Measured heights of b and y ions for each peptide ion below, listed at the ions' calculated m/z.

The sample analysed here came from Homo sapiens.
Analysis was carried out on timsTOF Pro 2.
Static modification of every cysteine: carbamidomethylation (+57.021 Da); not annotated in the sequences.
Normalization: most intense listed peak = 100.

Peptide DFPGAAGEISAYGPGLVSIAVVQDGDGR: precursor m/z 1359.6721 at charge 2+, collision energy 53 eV
1236.5531(100%)(b13)  858.3992(66%)(b9)
945.4312(60%)(b10)  519.2158(53%)(y5)
1179.5317(52%)(b12)  916.4483(48%)(y9)
647.2744(47%)(y6)  1215.6328(44%)(y12)
845.4112(44%)(y8)  745.3151(43%)(b8)
1116.5643(40%)(y11)  1482.7911(17%)(y15)
746.3428(7%)(y7)

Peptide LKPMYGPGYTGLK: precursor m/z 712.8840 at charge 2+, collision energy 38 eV
735.4036(100%)(y7)  1183.5817(88%)(y11)
1165.5710(72%)(b11)  581.3293(62%)(y5)
317.2183(52%)(y3)  955.4883(21%)(y9)
792.4250(18%)(y8)  1086.5288(8%)(y10)

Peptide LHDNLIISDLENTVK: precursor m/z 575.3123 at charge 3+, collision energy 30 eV
905.4575(100%)(y8)  593.3042(83%)(b5)
818.4254(82%)(y7)  819.4723(67%)(b7)
590.3144(62%)(y5)  703.3985(61%)(y6)
461.2718(59%)(y4)  1018.5415(58%)(y9)
706.3882(56%)(b6)  480.2201(42%)(b4)
1021.5313(11%)(b9)

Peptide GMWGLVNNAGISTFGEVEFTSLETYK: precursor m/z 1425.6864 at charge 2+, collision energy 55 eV
545.2541(100%)(b5)  1113.5510(91%)(b11)
411.2238(90%)(y3)  540.2664(75%)(y4)
841.4302(61%)(y7)  644.3225(57%)(b6)
872.4083(55%)(b8)  988.4986(49%)(y8)
943.4454(46%)(b9)  740.3825(43%)(y6)
1448.6991(40%)(b14)  375.1485(9%)(b3)